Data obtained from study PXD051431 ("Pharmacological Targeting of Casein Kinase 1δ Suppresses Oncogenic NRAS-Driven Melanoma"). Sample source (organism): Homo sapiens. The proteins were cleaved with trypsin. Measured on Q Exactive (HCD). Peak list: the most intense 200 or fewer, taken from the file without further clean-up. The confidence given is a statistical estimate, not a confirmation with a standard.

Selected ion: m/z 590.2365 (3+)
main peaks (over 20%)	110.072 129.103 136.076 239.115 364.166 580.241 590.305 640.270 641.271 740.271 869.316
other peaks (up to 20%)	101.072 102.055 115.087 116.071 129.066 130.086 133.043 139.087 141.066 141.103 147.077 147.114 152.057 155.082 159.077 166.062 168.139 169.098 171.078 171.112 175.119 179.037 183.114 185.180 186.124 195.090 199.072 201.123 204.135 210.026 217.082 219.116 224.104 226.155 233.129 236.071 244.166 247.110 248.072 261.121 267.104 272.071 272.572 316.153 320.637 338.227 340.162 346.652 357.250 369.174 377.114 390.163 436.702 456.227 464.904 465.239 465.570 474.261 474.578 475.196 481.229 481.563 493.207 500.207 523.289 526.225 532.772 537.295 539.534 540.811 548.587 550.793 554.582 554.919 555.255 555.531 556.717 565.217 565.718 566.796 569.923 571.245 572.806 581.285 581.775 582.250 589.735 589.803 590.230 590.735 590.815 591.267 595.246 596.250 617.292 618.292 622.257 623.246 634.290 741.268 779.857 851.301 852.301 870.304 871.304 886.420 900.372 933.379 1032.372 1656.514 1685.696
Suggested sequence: THTGENPYEC(+57.02)SEC(+57.02)GK, probability 0.99
Modifications: carbamidomethylation on C10 and carbamidomethylation on C13; Precursor mass error: +2.7 ppm; Intensity explained: 51%; Bonds covered: 12 of 14; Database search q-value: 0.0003; From protein: Zinc finger protein 391 (ZNF391, Q9UJN7); Protein positions: 270-284
Explained peaks:
102.055,immonium E
110.072,immonium H
129.103,y1-H2O
130.086,y1-NH3
133.043,immonium C(cam)
136.076,immonium Y
141.066,int TG-H2O
147.114,y1
159.077,int TG
186.124,y2-H2O
199.072,int SE-H2O
204.135,y2
217.082,int SE
239.115,b2
247.110,y4^2
248.072,int C(+57.02)S
320.637,b6^2
340.162,b3
364.166,y3
377.114,int EC(+57.02)S
475.196,y4-H2O
493.207,y4
526.225,b5
565.217,y9^2
565.718,y9^2 13C
580.241,y5
622.257,b6-H2O
623.246,b6-NH3
640.270,b6
641.271,b6 13C
740.271,y6
851.301,y7-H2O
852.301,y7-H2O 13C
869.316,y7
1032.372,y8